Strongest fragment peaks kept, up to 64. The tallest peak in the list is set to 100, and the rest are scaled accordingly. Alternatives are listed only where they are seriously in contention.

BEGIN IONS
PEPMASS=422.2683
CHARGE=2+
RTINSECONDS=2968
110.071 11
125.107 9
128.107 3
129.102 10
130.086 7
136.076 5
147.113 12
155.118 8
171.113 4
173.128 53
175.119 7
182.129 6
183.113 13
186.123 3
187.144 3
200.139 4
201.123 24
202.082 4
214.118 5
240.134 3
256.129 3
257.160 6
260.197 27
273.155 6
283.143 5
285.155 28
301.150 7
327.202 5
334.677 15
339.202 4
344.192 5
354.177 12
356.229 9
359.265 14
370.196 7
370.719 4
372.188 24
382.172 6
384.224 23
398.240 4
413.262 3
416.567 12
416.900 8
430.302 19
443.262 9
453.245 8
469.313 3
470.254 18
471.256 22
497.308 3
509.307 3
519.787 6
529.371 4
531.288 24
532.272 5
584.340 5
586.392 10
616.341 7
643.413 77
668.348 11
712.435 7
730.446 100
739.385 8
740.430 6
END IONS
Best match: LSGGVAVIK (prob. 0.99)
Modifications: none; Formula: C38H70N10O11; Monoisotopic mass: 842.5226 Da; Precursor error: -0.6 ppm; Matched intensity: 56%; Cleavages seen: 8 of 8; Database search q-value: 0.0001; Precursor neutral mass: 842.522 Da; Residues whose order the peaks leave open: none
Labelled peaks:
129.102	y1-H2O
130.086	y1-NH3
147.113	y1
171.113	internal-VA
173.128	a2
183.113	b2-H2O
201.123	b2
202.082	internal-SGG
214.118	internal-GGV
240.134	b3-H2O
260.197	y2
285.155	internal-GGVA
301.150	internal-SGGV
327.202	internal-GVAV
359.265	y3
413.262	p-H2O²⁺
430.302	y4
529.371	y5
584.340	b7
586.392	y6
643.413	y7
712.435	y8-H2O
730.446	y8

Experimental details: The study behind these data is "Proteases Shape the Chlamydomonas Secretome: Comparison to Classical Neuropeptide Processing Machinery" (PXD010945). The sample under study is from Chlamydomonas reinhardtii. Recorded for this sample: material: soluble secretome of mating gametes; extract: SDS-PAGE gel slice, tryptic digest. Digestion was done with trypsin. Instrument: Orbitrap Fusion.